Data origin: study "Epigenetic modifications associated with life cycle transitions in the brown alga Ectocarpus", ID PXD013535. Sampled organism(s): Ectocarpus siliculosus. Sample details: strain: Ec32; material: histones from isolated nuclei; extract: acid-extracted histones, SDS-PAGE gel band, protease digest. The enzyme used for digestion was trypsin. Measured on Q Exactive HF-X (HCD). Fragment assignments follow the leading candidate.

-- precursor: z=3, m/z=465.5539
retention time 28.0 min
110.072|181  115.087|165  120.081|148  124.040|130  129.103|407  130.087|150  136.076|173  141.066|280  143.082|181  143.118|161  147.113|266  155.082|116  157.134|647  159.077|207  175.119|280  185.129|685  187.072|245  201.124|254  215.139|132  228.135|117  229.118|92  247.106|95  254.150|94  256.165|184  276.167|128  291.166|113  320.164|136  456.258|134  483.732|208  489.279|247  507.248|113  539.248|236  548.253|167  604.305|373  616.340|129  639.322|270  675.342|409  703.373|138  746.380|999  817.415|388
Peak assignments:
y1-H2O 129.103
y1-NH3 130.087
y1 147.113
a2 159.077
b2 187.072
y3 291.166
y9²⁺ 483.732
y10-H2O²⁺ 539.248
y10²⁺ 548.253
ID: ADIEGIM(ox)DKDGSK
Confidence: strong, 90%
Monoisotopic mass: 1393.6395 Da; Precursor error: +0.3 ppm; Share of listed intensity explained: 21%; Source protein: Cytochrome c peroxidase, mitochondrial (Esi_0009_0009, D8LTK5); Residues: 99-111; Protein's organism: Ectocarpus siliculosus; Observed mass: 1393.640 Da